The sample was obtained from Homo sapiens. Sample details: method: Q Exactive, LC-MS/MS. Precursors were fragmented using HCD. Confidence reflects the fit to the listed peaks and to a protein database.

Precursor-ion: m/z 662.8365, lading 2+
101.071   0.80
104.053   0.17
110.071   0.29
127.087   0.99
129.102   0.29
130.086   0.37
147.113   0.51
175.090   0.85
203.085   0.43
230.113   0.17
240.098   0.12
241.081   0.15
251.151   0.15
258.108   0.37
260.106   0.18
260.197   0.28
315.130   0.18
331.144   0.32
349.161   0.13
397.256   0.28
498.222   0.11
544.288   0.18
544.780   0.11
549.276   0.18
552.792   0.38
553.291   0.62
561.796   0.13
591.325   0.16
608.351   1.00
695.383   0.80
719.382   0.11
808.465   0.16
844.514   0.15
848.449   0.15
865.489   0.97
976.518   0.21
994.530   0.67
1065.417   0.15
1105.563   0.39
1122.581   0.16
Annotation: Q immonium = 101.071 | M immonium = 104.053 | H immonium = 110.071 | y1-H2O = 129.102 | y1-NH3 = 130.086 | y1 = 147.113 | a2 = 175.090 | b2 = 203.085 | QE-CO internal = 230.113 | QE-H2O internal = 240.098 | HL internal = 251.151 | QE internal = 258.108 | MQ internal = 260.106 | y2 = 260.197 | QEG internal = 315.130 | b3 = 331.144 | PNH internal = 349.161 | y3 = 397.256 | y10-H2O^2+ = 552.792 | y10-NH3^2+ = 553.291 | y10^2+ = 561.796 | y5-NH3 = 591.325 | y5 = 608.351 | y6 = 695.383 | y7 = 808.465 | y8 = 865.489 | y9-H2O = 976.518 | y9 = 994.530 | y10-NH3 = 1105.563 | y10 = 1122.581
Sequences that fit:
1) AMQEGLSPNHLK (confident)
Modifications: none | Elemental formula: C56H93N17O18S | Neutral mass: 1323.658 Da | Residues the ladder does not order: A1-M2, P8-N9